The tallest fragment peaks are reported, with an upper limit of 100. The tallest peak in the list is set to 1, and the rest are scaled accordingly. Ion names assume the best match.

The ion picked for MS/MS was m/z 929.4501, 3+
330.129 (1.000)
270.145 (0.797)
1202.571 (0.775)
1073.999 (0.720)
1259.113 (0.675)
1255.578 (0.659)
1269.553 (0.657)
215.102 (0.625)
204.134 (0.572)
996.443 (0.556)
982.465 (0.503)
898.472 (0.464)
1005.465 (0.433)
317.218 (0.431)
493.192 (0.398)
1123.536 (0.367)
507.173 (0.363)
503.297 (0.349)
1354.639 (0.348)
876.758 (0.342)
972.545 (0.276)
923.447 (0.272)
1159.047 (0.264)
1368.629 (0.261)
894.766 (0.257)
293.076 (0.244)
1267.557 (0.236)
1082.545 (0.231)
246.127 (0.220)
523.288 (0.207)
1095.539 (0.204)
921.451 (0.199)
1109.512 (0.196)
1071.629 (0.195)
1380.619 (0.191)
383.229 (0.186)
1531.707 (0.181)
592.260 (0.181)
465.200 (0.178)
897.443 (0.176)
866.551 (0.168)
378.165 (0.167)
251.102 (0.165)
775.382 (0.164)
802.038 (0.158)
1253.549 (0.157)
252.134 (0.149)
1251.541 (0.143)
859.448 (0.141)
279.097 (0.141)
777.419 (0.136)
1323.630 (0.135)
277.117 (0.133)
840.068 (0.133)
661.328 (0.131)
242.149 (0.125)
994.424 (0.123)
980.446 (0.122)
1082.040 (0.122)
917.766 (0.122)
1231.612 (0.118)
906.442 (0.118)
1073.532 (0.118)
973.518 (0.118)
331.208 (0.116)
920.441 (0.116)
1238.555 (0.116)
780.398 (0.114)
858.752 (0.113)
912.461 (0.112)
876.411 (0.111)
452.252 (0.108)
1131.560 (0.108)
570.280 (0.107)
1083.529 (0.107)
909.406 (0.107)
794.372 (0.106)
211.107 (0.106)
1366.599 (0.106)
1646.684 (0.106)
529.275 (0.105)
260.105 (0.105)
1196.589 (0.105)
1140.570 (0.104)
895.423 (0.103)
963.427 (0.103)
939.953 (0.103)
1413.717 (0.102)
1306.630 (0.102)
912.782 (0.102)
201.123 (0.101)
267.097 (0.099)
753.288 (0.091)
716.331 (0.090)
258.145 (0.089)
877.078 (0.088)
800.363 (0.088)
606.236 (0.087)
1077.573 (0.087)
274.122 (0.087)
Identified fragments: 270.145 b2; 1202.571 y21(2+); 1073.999 y18(2+); 1259.113 y22(2+); 996.443 b17-H2O(2+); 1005.465 b17(2+); 1123.536 y19(2+); 923.447 parent-H2O(3+); 1159.047 y20(2+); 523.288 b5-H2O; 383.229 b3; 897.443 y15(2+); 775.382 y13(2+); 252.134 b2-H2O; 777.419 b7; 661.328 y11(2+); 242.149 a2; 331.208 y3; 452.252 b4-H2O; 1306.630 b23(2+); 258.145 SAV internal
Best hit: [Acetyl]-VQISAVHSEEDIDRC[Carbamidomethyl]VEAFVEVGR
Confidence: moderate
Precursor neutral mass: 2785.328 Da

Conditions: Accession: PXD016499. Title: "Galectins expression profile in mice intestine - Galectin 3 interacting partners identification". The biological material was derived from Mus musculus. The sample: strain: C57BL/6; material: jejunum enterocytes. The proteins had been digested by trypsin. Fragmentation mode: HCD.